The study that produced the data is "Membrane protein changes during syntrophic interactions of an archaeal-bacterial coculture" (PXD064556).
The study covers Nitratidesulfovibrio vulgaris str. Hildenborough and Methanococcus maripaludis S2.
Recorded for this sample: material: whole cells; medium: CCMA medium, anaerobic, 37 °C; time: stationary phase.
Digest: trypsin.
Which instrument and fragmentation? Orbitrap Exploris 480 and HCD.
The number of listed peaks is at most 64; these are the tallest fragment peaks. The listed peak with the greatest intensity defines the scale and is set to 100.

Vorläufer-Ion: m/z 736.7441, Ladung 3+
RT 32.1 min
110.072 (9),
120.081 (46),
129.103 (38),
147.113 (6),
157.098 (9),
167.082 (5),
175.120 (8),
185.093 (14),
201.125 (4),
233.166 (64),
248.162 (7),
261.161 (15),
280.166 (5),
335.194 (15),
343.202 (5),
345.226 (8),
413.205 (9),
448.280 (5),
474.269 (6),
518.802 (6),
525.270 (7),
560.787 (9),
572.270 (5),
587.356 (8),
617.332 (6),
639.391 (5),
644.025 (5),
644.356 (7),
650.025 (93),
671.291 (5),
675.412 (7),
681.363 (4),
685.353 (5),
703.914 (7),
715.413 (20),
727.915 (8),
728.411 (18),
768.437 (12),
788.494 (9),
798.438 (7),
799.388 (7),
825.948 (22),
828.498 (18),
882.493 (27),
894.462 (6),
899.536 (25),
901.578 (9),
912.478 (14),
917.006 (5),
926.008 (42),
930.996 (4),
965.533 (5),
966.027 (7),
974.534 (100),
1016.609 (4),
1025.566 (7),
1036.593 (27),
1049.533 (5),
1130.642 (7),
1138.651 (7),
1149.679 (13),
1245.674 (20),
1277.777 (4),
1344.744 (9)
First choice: FLPSLDEEKLHAIQLEGLR (0.99)
PTMs: none | Formula: C100H162N26O30 | Monoisotopic mass: 2207.1950 Da | Precursor mass error: +7.0 ppm | Bonds covered: 16 of 18 | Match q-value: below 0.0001 | Protein: Phenylacetate-coenzyme A ligase (paaK-1, Q72ES9)
Ions assigned:
ion	m/z
immonium H	110.072
immonium F	120.081
internal PS-CO	157.098
internal PS-H2O	167.082
y1	175.120
internal PS	185.093
internal SL	201.125
a2	233.166
b2	261.161
y3	345.226
internal PSLD	413.205
y4	474.269
y9^2	518.802
y5	587.356
y11^2	639.391
y17^3	650.025
internal PSLDEE	671.291
y12^2	703.914
y6	715.413
y13^2	768.437
y14^2	825.948
y7	828.498
y15^2	882.493
y8	899.536
y16-H2O^2	917.006
y16^2	926.008
y17-H2O^2	965.533
y17-NH3^2	966.027
y17^2	974.534
y9	1036.593
y10	1149.679
y11	1277.777
Likely co-fragmented peptide: KVDNDIINLLSTK, 2+, precursor 736.92. Ions: y1 147.113, y2 248.162, y3 335.194, b3 343.202, y4 448.280, b5 572.270, y6 675.412, b6 685.353, y7 788.494, b7 798.438, y8 901.578, b8 912.478, y9 1016.609, b9 1025.566, y10 1130.642, b10 1138.651, y11 1245.674, y12 1344.744